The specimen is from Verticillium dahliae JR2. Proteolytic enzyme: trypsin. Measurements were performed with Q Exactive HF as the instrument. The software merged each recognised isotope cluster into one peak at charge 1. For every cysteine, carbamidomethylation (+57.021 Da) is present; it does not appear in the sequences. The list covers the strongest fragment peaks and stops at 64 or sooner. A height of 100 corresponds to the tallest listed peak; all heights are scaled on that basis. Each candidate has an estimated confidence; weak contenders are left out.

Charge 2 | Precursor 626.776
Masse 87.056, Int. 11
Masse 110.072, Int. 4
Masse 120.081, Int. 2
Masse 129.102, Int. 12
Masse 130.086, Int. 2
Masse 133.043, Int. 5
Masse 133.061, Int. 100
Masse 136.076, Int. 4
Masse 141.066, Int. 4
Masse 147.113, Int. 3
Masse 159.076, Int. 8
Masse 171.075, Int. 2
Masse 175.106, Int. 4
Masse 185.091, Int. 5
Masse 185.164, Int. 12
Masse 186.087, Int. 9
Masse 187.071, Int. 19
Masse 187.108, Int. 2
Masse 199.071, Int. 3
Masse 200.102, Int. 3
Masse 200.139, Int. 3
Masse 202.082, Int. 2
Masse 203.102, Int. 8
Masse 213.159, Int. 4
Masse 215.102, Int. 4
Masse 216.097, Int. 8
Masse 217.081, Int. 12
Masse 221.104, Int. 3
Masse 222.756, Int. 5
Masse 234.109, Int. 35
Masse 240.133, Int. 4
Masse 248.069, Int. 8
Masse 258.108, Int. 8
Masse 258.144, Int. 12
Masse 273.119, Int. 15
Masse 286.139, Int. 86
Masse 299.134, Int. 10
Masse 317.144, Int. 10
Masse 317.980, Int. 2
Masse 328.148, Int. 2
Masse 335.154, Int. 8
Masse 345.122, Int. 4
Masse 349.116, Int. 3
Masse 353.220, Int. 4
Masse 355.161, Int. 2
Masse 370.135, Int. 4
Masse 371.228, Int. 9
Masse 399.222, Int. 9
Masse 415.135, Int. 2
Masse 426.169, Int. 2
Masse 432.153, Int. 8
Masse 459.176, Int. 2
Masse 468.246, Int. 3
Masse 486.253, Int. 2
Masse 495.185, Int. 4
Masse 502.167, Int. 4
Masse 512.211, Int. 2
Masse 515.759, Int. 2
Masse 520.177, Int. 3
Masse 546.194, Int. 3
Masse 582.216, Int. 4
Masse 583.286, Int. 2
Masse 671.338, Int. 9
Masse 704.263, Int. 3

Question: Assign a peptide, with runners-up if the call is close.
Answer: ADVISNASCTTN (prob. 0.99)

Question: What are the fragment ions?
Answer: imm N = 87.06, imm C(cam) = 133.04, y1 = 133.06, a2 = 159.08, int(TT-CO) = 175.11, int(TT-H2O) = 185.09, int(VI-CO) = 185.16, int(NA) = 186.09, b2 = 187.07, int(DV-CO) = 187.11, int(SN) = 202.08, int(TT) = 203.10, int(VI) = 213.16, int(DV) = 215.10, y2-H2O = 216.10, y2-NH3 = 217.08, y2 = 234.11, int(SC) = 248.07, a3 = 258.14, int(SNA) = 273.12, b3 = 286.14, y3-H2O = 317.14, y3 = 335.15, int(SCT) = 349.12, a4 = 371.23, b4 = 399.22, b5-H2O = 468.25, b5 = 486.25, y4 = 495.19, y5 = 582.22, b7 = 671.34